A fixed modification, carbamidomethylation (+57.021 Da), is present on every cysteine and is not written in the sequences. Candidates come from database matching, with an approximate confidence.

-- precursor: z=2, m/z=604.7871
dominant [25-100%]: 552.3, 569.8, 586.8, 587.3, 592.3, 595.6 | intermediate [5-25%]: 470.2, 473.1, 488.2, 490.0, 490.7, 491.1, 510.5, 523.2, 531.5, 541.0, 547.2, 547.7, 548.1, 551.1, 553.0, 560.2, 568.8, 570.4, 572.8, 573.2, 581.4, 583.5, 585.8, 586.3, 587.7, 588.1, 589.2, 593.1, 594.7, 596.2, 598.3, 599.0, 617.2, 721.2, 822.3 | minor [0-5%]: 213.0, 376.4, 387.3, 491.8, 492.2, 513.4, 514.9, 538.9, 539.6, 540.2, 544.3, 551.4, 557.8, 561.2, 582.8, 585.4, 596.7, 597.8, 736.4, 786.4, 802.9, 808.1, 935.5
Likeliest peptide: ASDLTEPSSSSK
Estimated confidence: 0.90
Other contenders: none close
Modifications: none | Chemical formula: C48H81N13O23 | Monoisotopic mass: 1207.5568 Da | Share of listed intensity explained: 21% | Bond coverage: 4 of 11 | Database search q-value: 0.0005 | Observed mass: 1207.560 Da | Residues the ladder does not order: A1-D3, P7-K12
Assigned peaks:
595.6	parent-H2O 2+
592.3	y6
822.3	y8
721.2	y7
593.1	y6 13C
470.2	b5-H2O
488.2	b5
617.2	b6
387.3	b4
935.5	y9

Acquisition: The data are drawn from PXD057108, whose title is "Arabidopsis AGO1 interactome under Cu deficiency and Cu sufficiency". This one is from Arabidopsis thaliana. Sample details: strain: Col-0; material: seedlings; time: 12 days growth; extract: Strep-Tactin affinity purification of TST-AGO1 complexes. Enzyme: trypsin. Spectra from Orbitrap Fusion, fragmentation method CID. Fragment m/z values are accurate only to about 0.5.